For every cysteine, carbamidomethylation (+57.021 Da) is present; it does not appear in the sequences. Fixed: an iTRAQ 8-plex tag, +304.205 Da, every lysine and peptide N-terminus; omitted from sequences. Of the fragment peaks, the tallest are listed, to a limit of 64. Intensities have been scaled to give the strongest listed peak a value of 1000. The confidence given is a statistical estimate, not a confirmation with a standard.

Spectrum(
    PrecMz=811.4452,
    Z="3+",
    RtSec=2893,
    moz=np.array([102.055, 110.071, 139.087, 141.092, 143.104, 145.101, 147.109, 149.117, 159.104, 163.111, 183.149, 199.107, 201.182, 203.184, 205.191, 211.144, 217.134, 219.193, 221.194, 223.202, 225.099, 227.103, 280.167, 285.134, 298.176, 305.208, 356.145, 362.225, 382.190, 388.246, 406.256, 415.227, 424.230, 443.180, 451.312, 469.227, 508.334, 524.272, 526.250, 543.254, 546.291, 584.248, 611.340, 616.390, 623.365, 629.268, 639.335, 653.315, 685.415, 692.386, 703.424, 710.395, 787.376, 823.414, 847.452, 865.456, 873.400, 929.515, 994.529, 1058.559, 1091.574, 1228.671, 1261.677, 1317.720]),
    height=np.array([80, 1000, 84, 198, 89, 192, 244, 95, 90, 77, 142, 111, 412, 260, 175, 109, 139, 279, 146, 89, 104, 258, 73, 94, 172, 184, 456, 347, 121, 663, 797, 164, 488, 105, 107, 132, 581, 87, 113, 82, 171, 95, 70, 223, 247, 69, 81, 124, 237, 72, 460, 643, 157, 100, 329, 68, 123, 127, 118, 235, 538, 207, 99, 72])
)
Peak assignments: 451.312 -> y1 +K; 508.334 -> y2 +G; 623.365 -> y3 +D; 710.395 -> y4 +S; 847.452 -> y5 +H; 424.230 -> y5(2+); 994.529 -> y6 +F; 1091.574 -> y7 +P; 546.291 -> y7(2+); 1261.677 -> y9 +GL; 865.456 -> y13(2+); 406.256 -> b1 +T; 616.390 -> b3 +PL; 703.424 -> b4 +S; 929.515 -> b6 +PE; 1058.559 -> b7 +E; 1228.671 -> b9 +LG; 692.386 -> y4-H2O; 415.227 -> y5-H2O(2+); 685.415 -> b4-H2O; 183.149 -> internal PL-CO; 199.107 -> internal PE-CO; 211.144 -> internal PL; 225.099 -> internal HS; 227.103 -> internal PE; 285.134 -> internal FH; 298.176 -> internal PLS; 356.145 -> internal PEE; 469.227 -> internal PEEL; 524.272 -> internal PLSPE; 526.250 -> internal PEELG; 584.248 -> internal PFHSD; 639.335 -> internal PEELGL; 653.315 -> internal PLSPEE; 102.055 -> immonium E; 110.071 -> immonium H
Best match: TPLSPEELGLPFHSDGK
Estimated probability: 0.99
Modifications: only the fixed ones | Formula: C96[13C]14H174N26[15N]2O33 | Calculated mass: 2431.3208 Da | Error: -2.9 ppm | Share of listed intensity explained: 66% | Backbone bonds with an ion: 14 of 16 | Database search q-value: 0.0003

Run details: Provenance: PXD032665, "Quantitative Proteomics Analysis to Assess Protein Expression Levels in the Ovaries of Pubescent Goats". The sample was prepared from Capra hircus. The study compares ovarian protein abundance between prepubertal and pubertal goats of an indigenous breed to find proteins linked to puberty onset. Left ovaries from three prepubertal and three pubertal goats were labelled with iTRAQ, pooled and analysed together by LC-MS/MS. Sample details: strain: Anhui white goat; material: ovary; itraq mix: prepubertal and pubertal ovaries. The sample was digested using trypsin. Instrument for these spectra: Q Exactive HF.